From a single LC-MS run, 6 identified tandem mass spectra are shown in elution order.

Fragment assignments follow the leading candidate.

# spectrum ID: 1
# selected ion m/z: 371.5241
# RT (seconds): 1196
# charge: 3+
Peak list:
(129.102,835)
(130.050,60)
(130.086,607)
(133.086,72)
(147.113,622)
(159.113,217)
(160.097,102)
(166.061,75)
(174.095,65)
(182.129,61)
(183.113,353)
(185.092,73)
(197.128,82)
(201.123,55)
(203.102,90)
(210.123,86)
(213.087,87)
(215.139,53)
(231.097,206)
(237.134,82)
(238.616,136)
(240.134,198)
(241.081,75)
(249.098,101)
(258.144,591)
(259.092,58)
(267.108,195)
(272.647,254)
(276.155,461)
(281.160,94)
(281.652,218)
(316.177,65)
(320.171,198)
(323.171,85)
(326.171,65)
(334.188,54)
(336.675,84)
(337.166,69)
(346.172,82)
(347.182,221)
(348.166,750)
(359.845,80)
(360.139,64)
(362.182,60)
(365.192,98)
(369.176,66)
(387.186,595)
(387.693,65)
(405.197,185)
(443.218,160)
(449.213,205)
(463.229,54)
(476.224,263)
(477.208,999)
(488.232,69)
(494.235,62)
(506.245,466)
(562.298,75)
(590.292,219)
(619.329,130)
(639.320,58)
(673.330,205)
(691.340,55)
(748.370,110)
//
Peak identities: 477.208 -> b4-NH3, 129.102 -> y1-H2O, 348.166 -> b3-NH3, 147.113 -> y1, 130.086 -> y1-NH3, 387.186 -> y3-H2O, 258.144 -> y2-H2O, 506.245 -> y4, 276.155 -> y2, 476.224 -> b4-H2O, 347.182 -> b3-H2O, 590.292 -> b5-NH3, 231.097 -> internal TE, 267.108 -> internal HE, 405.197 -> y3, 443.218 -> y7^2, 238.616 -> b4-H2O^2, 619.329 -> y5, 748.370 -> y6, 249.098 -> internal HE-H2O, 365.192 -> b3, 203.102 -> y3^2, 213.087 -> internal TE-H2O, 210.123 -> b2-H2O, 346.172 -> b6-NH3^2, 197.128 -> internal LT-H2O, 237.134 -> internal VH, 241.081 -> internal EE-H2O, 488.232 -> y4-H2O, 174.095 -> b3-H2O^2, 360.139 -> internal TEE, 494.235 -> b4, 259.092 -> internal EE, 691.340 -> b6-NH3, 215.139 -> internal LT
Proposed peptide: QVHELTEEK [99%]
Elemental formula: C47H77N13O18
Precursor mass error: -0.4 ppm
Explained intensity: 73%

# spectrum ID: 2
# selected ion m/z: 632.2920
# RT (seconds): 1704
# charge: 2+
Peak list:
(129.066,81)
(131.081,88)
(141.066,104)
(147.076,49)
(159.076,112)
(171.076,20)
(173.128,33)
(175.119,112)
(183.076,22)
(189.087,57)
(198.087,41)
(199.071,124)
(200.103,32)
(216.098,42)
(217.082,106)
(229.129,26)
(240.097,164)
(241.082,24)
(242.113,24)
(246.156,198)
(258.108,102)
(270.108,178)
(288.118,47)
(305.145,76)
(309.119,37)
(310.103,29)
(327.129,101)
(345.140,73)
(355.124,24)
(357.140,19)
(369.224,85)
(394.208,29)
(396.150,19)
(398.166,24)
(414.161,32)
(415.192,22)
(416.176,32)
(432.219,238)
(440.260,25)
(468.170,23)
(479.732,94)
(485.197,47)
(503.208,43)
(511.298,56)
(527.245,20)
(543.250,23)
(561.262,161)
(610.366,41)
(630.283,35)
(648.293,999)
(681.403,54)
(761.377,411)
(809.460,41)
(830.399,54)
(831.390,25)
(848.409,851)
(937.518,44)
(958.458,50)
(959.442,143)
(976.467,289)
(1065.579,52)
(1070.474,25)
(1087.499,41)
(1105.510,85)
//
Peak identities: 648.293 -> y6, 848.409 -> y8, 761.377 -> y7, 976.467 -> y9, 432.219 -> y4, 246.156 -> y2, 270.108 -> b3-H2O, 240.097 -> internal EQ-H2O, 561.262 -> y5, 959.442 -> y9-NH3, 199.071 -> internal SE-H2O, 159.076 -> b2, 175.119 -> y1, 217.082 -> internal SE, 141.066 -> b2-H2O, 258.108 -> internal EQ, 327.129 -> internal SEQ-H2O, 479.732 -> y9-H2O^2, 131.081 -> a2, 1105.510 -> y10, 345.140 -> internal SEQ, 189.087 -> internal SE-CO, 830.399 -> y8-H2O, 958.458 -> y9-H2O, 485.197 -> b5-H2O, 288.118 -> b3, 503.208 -> b5, 216.098 -> internal QS, 1087.499 -> y10-H2O, 198.087 -> internal QS-H2O, 630.283 -> y6-H2O, 416.176 -> b4, 229.129 -> y2-NH3, 831.390 -> y8-NH3, 398.166 -> b4-H2O, 543.250 -> y5-H2O, 415.192 -> y4-NH3
Proposed peptide: ASEQSISEGEAR [99%]
Elemental formula: C49H82N16O23
Precursor mass error: -3.5 ppm
Explained intensity: 84%
Organism: Marchantia polymorpha

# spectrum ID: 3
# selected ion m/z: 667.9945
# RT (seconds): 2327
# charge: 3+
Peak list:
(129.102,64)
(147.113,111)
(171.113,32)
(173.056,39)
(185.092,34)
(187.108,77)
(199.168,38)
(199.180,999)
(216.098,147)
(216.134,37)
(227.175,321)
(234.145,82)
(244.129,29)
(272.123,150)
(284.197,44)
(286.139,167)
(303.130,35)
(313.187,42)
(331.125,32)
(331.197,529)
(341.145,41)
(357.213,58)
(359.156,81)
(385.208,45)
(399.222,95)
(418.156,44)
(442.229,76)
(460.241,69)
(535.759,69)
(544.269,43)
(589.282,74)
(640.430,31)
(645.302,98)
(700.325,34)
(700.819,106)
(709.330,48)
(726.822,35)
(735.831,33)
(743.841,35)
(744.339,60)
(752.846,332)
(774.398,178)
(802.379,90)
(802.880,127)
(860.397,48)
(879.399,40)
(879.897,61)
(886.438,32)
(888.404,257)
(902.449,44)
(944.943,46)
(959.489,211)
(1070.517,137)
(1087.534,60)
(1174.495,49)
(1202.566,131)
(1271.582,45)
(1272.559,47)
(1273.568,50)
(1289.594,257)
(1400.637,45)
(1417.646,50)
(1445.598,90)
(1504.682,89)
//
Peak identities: 199.180 -> a2, 331.197 -> y3, 752.846 -> y14^2, 227.175 -> b2, 888.404 -> y17^2, 1289.594 -> y12, 774.398 -> y7, 286.139 -> y5-H2O^2, 272.123 -> internal GDV, 216.098 -> internal SQ, 1070.517 -> y10-NH3, 1202.566 -> y11, 802.880 -> y15^2 isotope, 147.113 -> y1, 700.819 -> y13-NH3^2, 645.302 -> y12^2, 399.222 -> b4, 802.379 -> y15^2, 1504.682 -> y14, 234.145 -> y2, 359.156 -> internal GDVS, 187.108 -> internal VS, 442.229 -> y4-H2O, 589.282 -> y5, 535.759 -> y10-NH3^2, 460.241 -> y4, 129.102 -> y1-H2O, 879.897 -> y17-NH3^2, 744.339 -> y14-NH3^2, 1087.534 -> y10, 1417.646 -> y13, 1273.568 -> y12-NH3 isotope, 709.330 -> y13^2, 1272.559 -> y12-NH3, 944.943 -> y18^2, 1271.582 -> y12-H2O, 385.208 -> internal LGDV, 1400.637 -> y13-NH3, 902.449 -> y8, 284.197 -> b3, 418.156 -> internal SQSD, 544.269 -> y10^2, 313.187 -> y3-H2O, 879.399 -> y17-H2O^2, 173.056 -> internal GD, 216.134 -> y2-H2O, 303.130 -> internal SQS, 743.841 -> y14-H2O^2, 700.325 -> y13-H2O^2, 185.092 -> internal PS, 331.125 -> internal QSD, 171.113 -> internal LG
Proposed peptide: LLGDVSQSDQGQGKEEPSK [99%]
Elemental formula: C82H136N24O34
Precursor mass error: -1.7 ppm
Explained intensity: 90%
Organism: Marchantia polymorpha

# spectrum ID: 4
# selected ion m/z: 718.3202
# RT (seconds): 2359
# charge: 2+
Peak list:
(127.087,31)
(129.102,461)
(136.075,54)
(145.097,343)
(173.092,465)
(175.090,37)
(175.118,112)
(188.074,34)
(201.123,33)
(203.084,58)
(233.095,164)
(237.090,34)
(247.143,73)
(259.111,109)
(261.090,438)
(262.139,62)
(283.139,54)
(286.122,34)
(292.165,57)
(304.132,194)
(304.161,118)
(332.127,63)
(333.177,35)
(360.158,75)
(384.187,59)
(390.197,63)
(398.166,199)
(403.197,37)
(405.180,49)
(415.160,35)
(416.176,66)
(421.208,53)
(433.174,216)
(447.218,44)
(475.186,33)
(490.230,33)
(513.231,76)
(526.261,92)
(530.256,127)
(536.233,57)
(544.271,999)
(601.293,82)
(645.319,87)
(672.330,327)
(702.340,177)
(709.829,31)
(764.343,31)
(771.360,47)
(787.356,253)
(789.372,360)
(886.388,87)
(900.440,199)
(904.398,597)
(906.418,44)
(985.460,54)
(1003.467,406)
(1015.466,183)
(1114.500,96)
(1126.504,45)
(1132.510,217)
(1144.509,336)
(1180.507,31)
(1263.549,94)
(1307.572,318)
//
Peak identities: 544.271 -> y6, 904.398 -> y10, 173.092 -> b2, 129.102 -> y1-H2O, 261.090 -> internal ME, 1003.467 -> y11, 789.372 -> y9, 145.097 -> a2, 1132.510 -> y12, 433.174 -> b4, 398.166 -> internal PGGAD, 304.132 -> b3, 702.340 -> y8, 233.095 -> internal ME-CO, 1114.500 -> y12-H2O, 1263.549 -> y13, 526.261 -> y6-H2O, 645.319 -> y7, 886.388 -> y10-H2O, 360.158 -> internal MEV, 332.127 -> internal AME, 390.197 -> y4, 262.139 -> y2, 203.084 -> internal AM, 283.139 -> internal PGGA, 985.460 -> y11-H2O, 405.180 -> a4, 771.360 -> y9-H2O, 447.218 -> y5, 175.090 -> internal AM-CO, 415.160 -> b4-H2O, 333.177 -> y3, 286.122 -> b3-H2O, 475.186 -> internal MEVD
Proposed peptide: TAMEVDSGTPGGADK [99%]
Elemental formula: C57H94N16O25S
Precursor mass error: -2.7 ppm
Explained intensity: 68%
Organism: Marchantia polymorpha
Looks chimeric with: KYEDIDAAPEER, 2+, precursor 718.34. Ions: 175.118 -> y1, 292.165 -> b2, 304.161 -> y2, 421.208 -> b3, 530.256 -> y4, 536.233 -> b4, 601.293 -> y5, 672.330 -> y6, 764.343 -> b6, 787.356 -> y7, 900.440 -> y8, 906.418 -> b8, 1015.466 -> y9, 1144.509 -> y10, 1307.572 -> y11

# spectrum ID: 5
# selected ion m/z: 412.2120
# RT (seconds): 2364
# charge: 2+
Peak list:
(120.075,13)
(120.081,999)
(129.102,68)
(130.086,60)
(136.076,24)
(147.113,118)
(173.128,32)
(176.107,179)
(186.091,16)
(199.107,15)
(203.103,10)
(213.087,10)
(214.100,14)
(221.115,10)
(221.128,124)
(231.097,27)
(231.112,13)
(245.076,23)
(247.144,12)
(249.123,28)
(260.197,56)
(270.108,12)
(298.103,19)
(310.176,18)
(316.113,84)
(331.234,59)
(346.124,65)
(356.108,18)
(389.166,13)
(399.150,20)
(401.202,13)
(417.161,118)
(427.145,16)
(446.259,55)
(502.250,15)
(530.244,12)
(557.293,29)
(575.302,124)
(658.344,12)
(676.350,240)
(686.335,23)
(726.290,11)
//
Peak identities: 120.081 -> immonium F, 676.350 -> y6, 221.128 -> a2, 575.302 -> y5, 147.113 -> y1, 417.161 -> internal TEDA, 316.113 -> internal EDA, 129.102 -> y1-H2O, 346.124 -> internal TED, 130.086 -> y1-NH3, 331.234 -> y3, 260.197 -> y2, 446.259 -> y4, 557.293 -> y5-H2O, 249.123 -> b2, 231.097 -> internal TE, 245.076 -> internal ED, 298.103 -> internal EDA-H2O, 231.112 -> b2-H2O, 658.344 -> y6-H2O, 203.103 -> internal TE-CO, 213.087 -> internal TE-H2O
Proposed peptide: FTEDAIK [99%]
Elemental formula: C37H58N8O13
Precursor mass error: -3.5 ppm
Explained intensity: 83%
Organism: Marchantia polymorpha

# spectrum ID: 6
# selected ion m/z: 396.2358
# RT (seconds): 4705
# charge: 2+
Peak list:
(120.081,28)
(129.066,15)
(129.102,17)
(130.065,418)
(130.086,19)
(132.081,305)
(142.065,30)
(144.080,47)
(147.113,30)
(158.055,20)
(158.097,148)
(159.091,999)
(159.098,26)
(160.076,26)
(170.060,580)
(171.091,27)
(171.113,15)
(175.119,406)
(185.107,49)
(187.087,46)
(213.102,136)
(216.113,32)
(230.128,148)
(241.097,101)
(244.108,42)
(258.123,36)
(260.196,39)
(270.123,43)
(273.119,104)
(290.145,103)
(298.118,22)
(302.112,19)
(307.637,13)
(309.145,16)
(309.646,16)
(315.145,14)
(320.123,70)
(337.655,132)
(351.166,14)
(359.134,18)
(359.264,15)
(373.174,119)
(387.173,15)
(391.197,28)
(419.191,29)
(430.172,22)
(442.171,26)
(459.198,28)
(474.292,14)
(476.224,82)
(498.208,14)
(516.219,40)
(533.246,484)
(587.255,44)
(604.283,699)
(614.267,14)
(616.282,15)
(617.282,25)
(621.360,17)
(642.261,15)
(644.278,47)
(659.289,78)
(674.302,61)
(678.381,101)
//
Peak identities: 678.381 -> y6, 260.196 -> y2, 147.113 -> y1, 120.081 -> immonium F, 130.086 -> y1-NH3, 621.360 -> y5, 129.102 -> y1-H2O, 359.264 -> y3, 171.113 -> b2, 474.292 -> y4
Proposed peptide: IGFDVLK [90%]
Elemental formula: C38H62N8O10
Precursor mass error: -2.3 ppm
Explained intensity: 5%
Organism: Marchantia polymorpha

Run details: The origin of the sample is Marchantia polymorpha. The peptides come from proteins digested with trypsin. Mass spectrometer Orbitrap Exploris 480, fragmentation HCD.